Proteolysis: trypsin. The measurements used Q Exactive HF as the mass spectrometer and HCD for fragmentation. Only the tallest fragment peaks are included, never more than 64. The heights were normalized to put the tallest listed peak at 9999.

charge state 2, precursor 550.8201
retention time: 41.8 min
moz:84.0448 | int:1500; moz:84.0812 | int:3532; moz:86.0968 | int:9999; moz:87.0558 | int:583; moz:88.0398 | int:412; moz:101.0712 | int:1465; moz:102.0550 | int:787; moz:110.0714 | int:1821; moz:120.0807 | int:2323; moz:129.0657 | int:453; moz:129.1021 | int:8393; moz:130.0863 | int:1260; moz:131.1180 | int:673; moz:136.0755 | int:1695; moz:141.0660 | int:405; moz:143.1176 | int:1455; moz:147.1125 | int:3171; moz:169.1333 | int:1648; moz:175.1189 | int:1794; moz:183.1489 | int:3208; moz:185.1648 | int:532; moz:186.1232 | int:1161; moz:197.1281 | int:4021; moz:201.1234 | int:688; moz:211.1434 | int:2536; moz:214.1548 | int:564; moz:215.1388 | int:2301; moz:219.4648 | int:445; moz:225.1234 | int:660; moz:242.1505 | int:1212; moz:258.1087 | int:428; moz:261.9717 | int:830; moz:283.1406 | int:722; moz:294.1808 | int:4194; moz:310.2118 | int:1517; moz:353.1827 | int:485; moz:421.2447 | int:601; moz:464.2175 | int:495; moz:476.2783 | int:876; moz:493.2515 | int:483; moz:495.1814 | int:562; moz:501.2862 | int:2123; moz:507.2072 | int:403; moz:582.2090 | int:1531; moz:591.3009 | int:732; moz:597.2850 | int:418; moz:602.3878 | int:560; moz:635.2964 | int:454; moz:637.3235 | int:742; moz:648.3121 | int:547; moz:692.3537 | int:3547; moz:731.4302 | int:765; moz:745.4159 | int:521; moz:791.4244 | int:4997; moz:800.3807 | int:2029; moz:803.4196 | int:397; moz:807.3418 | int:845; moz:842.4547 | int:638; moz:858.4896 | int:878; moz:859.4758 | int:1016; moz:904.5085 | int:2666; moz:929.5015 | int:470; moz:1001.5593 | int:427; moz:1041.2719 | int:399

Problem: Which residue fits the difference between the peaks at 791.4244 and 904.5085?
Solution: It works out to 113.0841, which fits leucine or isoleucine (L/I) (residue mass 113.0841).

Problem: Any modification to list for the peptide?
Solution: No modifications to list.

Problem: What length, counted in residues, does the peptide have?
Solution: Residues: 10.

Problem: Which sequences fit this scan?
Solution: VPIVTDSTLR
Match probability: 0.99

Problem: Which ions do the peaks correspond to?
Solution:
imm. L/I	86.0968
imm. D	88.0398
a(2)+	169.1333
y(1)+	175.1189
b(2)+	197.1281
b(3)+	310.2118
y(4)+	476.2783
y(9)++	501.2862
y(6)+	692.3537
y(7)+	791.4244
y(8)+	904.5085
y(9)+	1001.5593

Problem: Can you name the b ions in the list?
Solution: b2 and b3.

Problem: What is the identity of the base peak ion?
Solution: That peak, m/z 86.0968, is imm. L/I: the immonium ion of leucine or isoleucine.

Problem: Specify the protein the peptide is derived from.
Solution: Syntaxin-binding protein 1 (STXBP1, P61764), residues 448 to 457.

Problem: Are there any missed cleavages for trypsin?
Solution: It has none.